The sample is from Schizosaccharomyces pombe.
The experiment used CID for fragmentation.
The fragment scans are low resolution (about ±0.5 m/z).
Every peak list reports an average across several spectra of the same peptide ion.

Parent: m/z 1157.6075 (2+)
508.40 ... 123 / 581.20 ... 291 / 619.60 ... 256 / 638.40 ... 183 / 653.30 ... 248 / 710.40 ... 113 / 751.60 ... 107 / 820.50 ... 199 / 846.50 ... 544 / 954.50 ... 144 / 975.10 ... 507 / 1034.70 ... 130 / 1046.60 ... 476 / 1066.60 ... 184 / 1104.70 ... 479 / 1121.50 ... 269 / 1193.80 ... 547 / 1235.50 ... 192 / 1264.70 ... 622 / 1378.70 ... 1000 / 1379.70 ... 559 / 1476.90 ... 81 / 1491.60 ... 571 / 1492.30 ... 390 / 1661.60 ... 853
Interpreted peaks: y5 (619.60), y7 +NI (846.50), y9 +AE (1046.60), y10 +F (1193.80), y11 +A (1264.70), y12 +N (1378.70), y13 +I (1491.60), y15 +GL (1661.60), b5 (653.30), b6 +G (710.40), b10 (1121.50), b4-NH3 (508.40), b10-NH3 (1104.70), y12 M+1 (1379.70)
Best candidate: WPLQQGLINAFAENIEETLK, high, 99%
PTMs: none
Bonds covered: 9 of 19
Species: Schizosaccharomyces pombe
Order not fixed by the main ion series: W1-Q5, A12-E13, N14-I15, E16-K20